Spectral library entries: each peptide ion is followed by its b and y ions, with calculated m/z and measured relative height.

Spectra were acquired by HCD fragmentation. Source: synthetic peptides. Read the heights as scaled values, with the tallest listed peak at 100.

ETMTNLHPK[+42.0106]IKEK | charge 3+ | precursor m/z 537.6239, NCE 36
147.113 12 y1
231.098 5 b2
276.155 11 y2
392.750 14 y6^2
404.250 9 y3
461.279 20 y7^2
517.334 9 y4
517.821 6 y8^2
574.843 15 y9^2
625.367 46 y10^2
687.440 6 y5
690.887 20 y11^2
741.411 3 y12^2
784.493 100 y6
921.552 16 y7
1034.636 4 y8

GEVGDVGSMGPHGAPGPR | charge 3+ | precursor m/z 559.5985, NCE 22
187.071 20 b2
286.140 10 b3
343.161 2 b4
423.222 2 y9^2
426.246 2 y4
458.188 3 b5
488.743 2 y10^2
532.259 3 y11^2
557.257 4 b6
560.769 38 y12^2
610.304 18 y13^2
667.817 19 y14^2
696.328 100 y15^2
745.862 42 y16^2
845.438 1 y9

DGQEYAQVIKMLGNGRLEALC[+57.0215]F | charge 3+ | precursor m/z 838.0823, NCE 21
166.086 25 y1
301.114 4 b3
326.117 62 y2
430.157 8 b4
439.201 8 y3
510.238 4 y4
566.785 12 b10^2
593.220 4 b5
632.306 12 b11^2
664.257 4 b6
688.848 8 b12^2
754.889 8 y13^2
811.431 4 y14^2
891.384 4 b8
924.995 4 y16^2
960.513 12 y17^2
1002.004 25 b18^2
1004.468 8 b9
1037.523 33 b19^2
1042.045 17 y18^2
1079.530 4 y9
1094.065 100 b20^2
1106.566 12 y19^2
1136.552 12 y10
1174.080 33 b21^2

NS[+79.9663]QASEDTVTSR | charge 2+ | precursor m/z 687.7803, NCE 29
175.119 4 y1
262.151 10 y2
282.049 6 b2
363.199 24 y3
410.107 6 b3
462.267 12 y4
481.144 6 b4
563.315 15 y5
678.342 27 y6
807.384 24 y7
894.416 100 y8
965.453 69 y9
1093.512 5 y10

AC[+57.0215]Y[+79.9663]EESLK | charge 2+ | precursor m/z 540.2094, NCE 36
147.113 70 y1
232.075 30 b2
260.197 31 y2
347.229 49 y3
475.105 16 b3
476.271 27 y4
504.691 54 y7^2
604.147 8 b4
605.314 42 y5
733.190 4 b5
848.344 100 y6
1008.374 18 y7

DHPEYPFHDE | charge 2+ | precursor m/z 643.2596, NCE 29
253.093 100 b2
263.087 1 y2
350.146 1 b3
400.146 14 y3
479.188 4 b4
512.220 6 b8^2
517.217 13 y8^2
547.215 1 y4
569.733 8 b9^2
585.746 7 y9^2
642.252 7 b5
644.267 28 y5
807.331 14 y6
886.373 20 b7
936.373 4 y7
1033.426 90 y8

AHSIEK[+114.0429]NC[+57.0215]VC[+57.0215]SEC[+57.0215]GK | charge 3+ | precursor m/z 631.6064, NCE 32
147.113 3 y1
204.134 9 y2
209.103 62 b2
296.135 17 b3
364.165 25 y3
390.704 4 b6^2
409.219 3 b4
447.725 5 b7^2
493.208 9 y4
500.188 4 y8^2
527.740 4 b8^2
538.262 14 b5
580.240 33 y5
678.279 5 y10^2
740.270 100 y6
742.800 4 y11^2
780.400 8 b6
839.339 31 y7
999.369 19 y8
1054.474 3 b8
1113.412 17 y9

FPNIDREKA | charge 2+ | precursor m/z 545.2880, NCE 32
218.150 3 y2
245.128 8 b2
359.171 5 b3
366.206 1 y6^2
423.227 8 y7^2
471.754 100 y8^2
472.255 40 b4
500.764 9 b8^2
503.294 7 y4
587.282 2 b5
618.321 16 y5
731.405 18 y6
845.448 48 y7
942.500 15 y8

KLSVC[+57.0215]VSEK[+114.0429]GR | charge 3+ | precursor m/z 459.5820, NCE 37
175.119 12 y1
232.140 17 y2
242.186 6 b2
294.662 2 b5^2
329.218 4 b3
428.287 24 b4
474.278 32 y3
568.280 3 y9^2
588.317 18 b5
603.321 32 y4
687.386 3 b6
690.353 100 y5
789.421 17 y6
949.452 9 y7
1048.520 1 y8

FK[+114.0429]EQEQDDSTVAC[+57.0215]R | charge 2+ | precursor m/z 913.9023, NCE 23
175.119 18 y1
335.150 35 y2
390.214 61 b2
406.187 86 y3
505.255 26 y4
519.256 47 b3
606.303 11 y5
647.315 20 b4
693.335 32 y6
776.357 36 b5
808.362 34 y7
840.368 33 y13^2
904.416 31 b6
923.389 51 y8
1019.443 20 b7
1051.447 49 y9
1134.470 33 b8
1180.490 53 y10
1308.548 43 y11
1322.550 9 b10
1421.618 49 b11
1437.591 100 y12
1492.655 19 b12

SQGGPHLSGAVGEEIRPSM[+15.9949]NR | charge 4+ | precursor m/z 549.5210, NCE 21
216.098 18 b2
445.237 2 y7^2
602.791 9 y10^2
641.655 4 y18^3
652.325 4 y11^2
660.662 100 y19^3
716.354 4 y13^2
759.870 5 y14^2